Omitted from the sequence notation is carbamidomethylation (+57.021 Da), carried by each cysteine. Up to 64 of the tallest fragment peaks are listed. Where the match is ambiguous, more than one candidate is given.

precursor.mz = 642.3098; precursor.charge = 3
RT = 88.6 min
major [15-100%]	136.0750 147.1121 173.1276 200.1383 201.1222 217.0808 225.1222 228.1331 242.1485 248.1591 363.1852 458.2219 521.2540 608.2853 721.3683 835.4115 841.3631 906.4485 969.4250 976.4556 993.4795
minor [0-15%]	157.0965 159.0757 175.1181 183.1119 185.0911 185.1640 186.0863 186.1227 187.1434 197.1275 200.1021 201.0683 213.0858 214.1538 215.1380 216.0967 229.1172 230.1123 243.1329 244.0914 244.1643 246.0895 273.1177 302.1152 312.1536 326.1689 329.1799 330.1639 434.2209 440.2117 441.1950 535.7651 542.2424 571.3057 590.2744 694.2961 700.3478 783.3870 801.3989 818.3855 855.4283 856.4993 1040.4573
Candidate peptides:
- LQSEIETMSANLSSADTK | confident, 99%
Mods: none
Theoretical neutral mass: 1923.9095 Da
Precursor mass error: -1.0 ppm
Cleavages seen: 16 of 17
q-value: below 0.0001
Taxon: Sparus aurata
Marked peaks:
147.1121,y1
159.0757,internal-SA
173.1276,internal-LS-CO
183.1119,internal-LS-H2O
186.0863,internal-AN
200.1383,internal-NL-CO
201.1222,internal-LS
214.1538,a2
215.1380,internal-EI-CO
216.0967,internal-QS
217.0808,internal-SE
225.1222,b2-NH3
228.1331,internal-NL
242.1485,b2
243.1329,internal-EI
248.1591,y2
273.1177,internal-SAN
312.1536,b3-NH3
329.1799,b3
330.1639,internal-SEI
363.1852,y3
434.2209,y4
440.2117,b4-H2O
441.1950,b4-NH3
458.2219,b4
521.2540,y5
571.3057,b5
590.2744,y6-H2O
608.2853,y6
700.3478,b6
721.3683,y7
783.3870,b7-H2O
801.3989,b7
818.3855,y8-NH3
835.4115,y8
906.4485,y9
976.4556,y10-NH3
993.4795,y10

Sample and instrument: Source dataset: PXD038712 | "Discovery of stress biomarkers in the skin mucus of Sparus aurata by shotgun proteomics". The sample derives from Sparus aurata. Recorded for this sample: material: skin mucus; treatment: hypoxia. Protease: trypsin. The experiment used Q Exactive as its mass spectrometer.